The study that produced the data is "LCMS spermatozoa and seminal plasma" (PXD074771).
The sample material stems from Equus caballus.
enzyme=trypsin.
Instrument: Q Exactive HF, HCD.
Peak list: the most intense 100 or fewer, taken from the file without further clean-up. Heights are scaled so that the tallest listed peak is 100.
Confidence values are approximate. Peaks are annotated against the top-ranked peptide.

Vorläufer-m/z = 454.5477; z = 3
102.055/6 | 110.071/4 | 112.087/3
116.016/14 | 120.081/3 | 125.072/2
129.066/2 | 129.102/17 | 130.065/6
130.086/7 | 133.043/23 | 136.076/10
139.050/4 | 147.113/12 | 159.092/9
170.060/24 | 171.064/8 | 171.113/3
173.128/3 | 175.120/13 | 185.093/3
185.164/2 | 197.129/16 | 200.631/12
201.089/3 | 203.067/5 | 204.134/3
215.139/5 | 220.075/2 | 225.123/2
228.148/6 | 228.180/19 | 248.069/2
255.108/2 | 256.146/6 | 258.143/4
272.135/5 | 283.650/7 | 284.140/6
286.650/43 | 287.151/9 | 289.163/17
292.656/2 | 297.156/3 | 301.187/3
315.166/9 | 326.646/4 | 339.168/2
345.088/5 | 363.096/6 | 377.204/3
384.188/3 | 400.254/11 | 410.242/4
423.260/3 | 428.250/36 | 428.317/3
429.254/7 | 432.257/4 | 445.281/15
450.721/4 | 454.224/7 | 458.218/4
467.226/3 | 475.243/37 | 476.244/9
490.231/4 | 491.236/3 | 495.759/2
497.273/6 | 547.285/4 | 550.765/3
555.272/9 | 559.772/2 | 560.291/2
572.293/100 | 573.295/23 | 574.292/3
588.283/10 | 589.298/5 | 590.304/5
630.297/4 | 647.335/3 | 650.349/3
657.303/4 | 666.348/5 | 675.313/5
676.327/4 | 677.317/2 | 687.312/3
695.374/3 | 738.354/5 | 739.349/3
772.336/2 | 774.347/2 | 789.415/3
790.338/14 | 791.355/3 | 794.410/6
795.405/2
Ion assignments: imm. E = 102.055; imm. R-NH3 = 112.087; imm. C(cam) = 133.043; imm. W = 159.092; y1 = 175.120; internal-SD = 203.067; internal-C(cam)S-CO = 220.075; internal-C(cam)S = 248.069; internal-PW-CO = 256.146; y2-NH3 = 272.135; internal-PW = 284.140; y4++ = 286.650; y4++ isotope = 287.151; y2 = 289.163; b3-H2O = 297.156; b3 = 315.166; internal-C(cam)SD-H2O = 345.088; internal-C(cam)SD = 363.096; a4 = 400.254; b4-H2O = 410.242; b4 = 428.250; b4 isotope = 429.254; y3-NH3 = 458.218; y3 = 475.243; y3 isotope = 476.244; y4-NH3 = 555.272; y4 = 572.293; y4 isotope = 573.295; b5 = 588.283; b6-H2O = 657.303; b6 = 675.313; y5 = 687.312; b7-H2O = 772.336; y6 = 774.347; b7 = 790.338
Suggested sequence: KGEIC(cam)SDPWNR, probability 99%
Modified residues: carbamidomethylation on C5
Cleavages seen: 8 of 10
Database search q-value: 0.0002
Protein match: Beta-defensin-like domain-containing protein (LOC100629426, A0A3Q2I2K9)
Protein positions: 48-58
Precursor neutral mass: 1360.621 Da
Residues the ladder does not order: K1-E3